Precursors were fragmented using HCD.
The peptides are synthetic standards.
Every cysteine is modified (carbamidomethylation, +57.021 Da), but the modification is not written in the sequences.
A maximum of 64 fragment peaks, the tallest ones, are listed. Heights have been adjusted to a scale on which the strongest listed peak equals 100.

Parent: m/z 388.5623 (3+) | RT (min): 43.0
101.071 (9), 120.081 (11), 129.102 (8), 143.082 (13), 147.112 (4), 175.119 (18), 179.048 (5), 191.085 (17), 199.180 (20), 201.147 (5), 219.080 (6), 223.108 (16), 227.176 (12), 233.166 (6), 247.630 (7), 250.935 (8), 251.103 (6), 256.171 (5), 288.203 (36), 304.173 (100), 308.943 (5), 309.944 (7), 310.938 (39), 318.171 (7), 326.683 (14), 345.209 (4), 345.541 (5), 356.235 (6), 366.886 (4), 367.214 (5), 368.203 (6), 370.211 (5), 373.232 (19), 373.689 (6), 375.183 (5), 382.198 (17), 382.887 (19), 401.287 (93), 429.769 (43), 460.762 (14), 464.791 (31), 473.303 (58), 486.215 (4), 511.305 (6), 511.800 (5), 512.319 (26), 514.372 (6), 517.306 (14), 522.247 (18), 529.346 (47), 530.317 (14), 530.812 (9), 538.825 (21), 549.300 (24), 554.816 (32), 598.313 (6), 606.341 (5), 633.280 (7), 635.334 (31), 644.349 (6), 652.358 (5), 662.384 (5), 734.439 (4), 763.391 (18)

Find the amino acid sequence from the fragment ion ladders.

Since the precursor at m/z 388.5623 has charge 3+, its neutral mass is 1162.665 Da.

The y ladder begins at 19.018 (water plus a proton) and is read from the C-terminus:
y1 175.119: +156.101 = R
y2 288.203: +113.084 = L/I
y3 401.287: +113.084 = L/I
y4 529.346: +128.059 = Q
MH+ - last y ion: 634.33 = residues left unassigned

b series, N-terminal end first, starting from the mass of a proton (1.007):
b2 219.080: +218.073 = perhaps A + M(+15.99), or M + S (order unknown)
b3 375.183: +156.103 = R
b4 522.247: +147.064 = F
b5 635.334: +113.087 = L/I
b6 763.391: +128.057 = Q
Subtracting water and the last b ion from MH+: 382.27 = residues left unassigned

These steps get as far as (218.073 Da)RFLQLLR, leaving the gaps open. Each L may be isoleucine.

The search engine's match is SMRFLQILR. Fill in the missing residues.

The gap of 218.073 is SM, calculated 218.073.
Calculated mass 1162.664 Da; observed 1162.665 Da.

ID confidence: 99%
Peaks accounted for:
101.071  imm. Q
120.081  imm. F
175.119  y1
191.085  a2
199.180  int(IL-CO)
201.147  y3(2+)
219.080  b2
227.176  int(IL)
288.203  y2
318.171  b5(2+)
373.689  b6-NH3(2+)
375.183  b3
382.198  b6(2+)
382.887  p-NH3(3+)
401.287  y3
464.791  y7-NH3(2+)
473.303  y7(2+)
512.319  y4-NH3
522.247  b4
529.346  y4
538.825  y8(2+)
635.334  b5
763.391  b6